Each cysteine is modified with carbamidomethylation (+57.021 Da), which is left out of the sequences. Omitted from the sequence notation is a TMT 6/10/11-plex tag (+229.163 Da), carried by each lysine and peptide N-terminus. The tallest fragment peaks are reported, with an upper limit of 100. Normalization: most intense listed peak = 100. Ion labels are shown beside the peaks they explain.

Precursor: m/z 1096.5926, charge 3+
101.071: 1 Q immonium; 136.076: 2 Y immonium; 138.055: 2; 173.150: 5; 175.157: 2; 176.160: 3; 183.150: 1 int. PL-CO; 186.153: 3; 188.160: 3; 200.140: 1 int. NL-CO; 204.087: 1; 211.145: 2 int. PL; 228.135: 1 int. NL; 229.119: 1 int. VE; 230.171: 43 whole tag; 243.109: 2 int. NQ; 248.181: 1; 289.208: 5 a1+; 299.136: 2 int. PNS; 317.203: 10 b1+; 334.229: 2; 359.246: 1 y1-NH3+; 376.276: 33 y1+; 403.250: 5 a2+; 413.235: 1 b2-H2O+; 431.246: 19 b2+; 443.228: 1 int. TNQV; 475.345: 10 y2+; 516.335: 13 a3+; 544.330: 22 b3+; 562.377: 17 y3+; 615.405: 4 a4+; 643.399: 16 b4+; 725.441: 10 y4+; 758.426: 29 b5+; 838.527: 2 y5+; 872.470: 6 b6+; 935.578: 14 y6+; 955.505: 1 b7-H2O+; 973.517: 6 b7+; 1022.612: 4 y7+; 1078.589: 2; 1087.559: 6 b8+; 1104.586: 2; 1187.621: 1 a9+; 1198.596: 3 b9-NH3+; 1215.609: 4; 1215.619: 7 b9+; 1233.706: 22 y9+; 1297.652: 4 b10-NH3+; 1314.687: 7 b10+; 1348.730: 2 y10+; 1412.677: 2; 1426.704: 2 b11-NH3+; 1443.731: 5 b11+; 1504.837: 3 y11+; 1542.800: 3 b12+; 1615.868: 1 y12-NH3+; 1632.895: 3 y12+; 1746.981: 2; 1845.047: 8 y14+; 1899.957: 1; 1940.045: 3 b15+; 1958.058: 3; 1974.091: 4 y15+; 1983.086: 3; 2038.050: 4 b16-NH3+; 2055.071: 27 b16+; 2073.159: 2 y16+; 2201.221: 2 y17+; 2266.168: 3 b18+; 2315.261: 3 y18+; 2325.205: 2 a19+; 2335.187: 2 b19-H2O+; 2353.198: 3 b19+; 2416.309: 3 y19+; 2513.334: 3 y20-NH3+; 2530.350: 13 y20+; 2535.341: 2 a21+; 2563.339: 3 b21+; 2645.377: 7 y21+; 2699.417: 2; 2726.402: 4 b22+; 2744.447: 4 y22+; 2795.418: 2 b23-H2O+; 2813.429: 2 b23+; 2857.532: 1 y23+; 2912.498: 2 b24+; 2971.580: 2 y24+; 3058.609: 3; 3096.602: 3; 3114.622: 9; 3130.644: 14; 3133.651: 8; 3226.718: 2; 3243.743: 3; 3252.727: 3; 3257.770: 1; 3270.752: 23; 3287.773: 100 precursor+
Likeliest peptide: SNLVDNTNQVEVLQRDPNSPLYSVK
Assignment confidence: very strong
Lower-ranked matches: none close
Modifications: only the fixed ones
Molecular formula: C137[13C]8H237N37[15N]2O47
Precursor mass error: -0.1 ppm
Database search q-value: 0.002
Observed mass: 3286.756 Da

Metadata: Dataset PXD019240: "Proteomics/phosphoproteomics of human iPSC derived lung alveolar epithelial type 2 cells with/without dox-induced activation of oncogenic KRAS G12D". Derived from Homo sapiens. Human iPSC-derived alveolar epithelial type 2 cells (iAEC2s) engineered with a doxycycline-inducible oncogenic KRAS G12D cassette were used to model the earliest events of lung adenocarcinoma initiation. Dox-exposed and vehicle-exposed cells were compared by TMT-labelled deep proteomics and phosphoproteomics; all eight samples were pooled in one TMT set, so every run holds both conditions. Sample details: strain: iPSC line with NKX2-1 GFP and SFTPC tdTomato reporters; material: iPSC-derived alveolar epithelial type 2 cells; genotype: doxycycline-inducible KRAS G12D in AAVS1; extract: whole proteome; tmt mix: doxycycline vs vehicle. Digestion enzyme: trypsin. Source instrument: Q Exactive HF-X. Charge deconvolution was applied to those fragments whose charge was readable.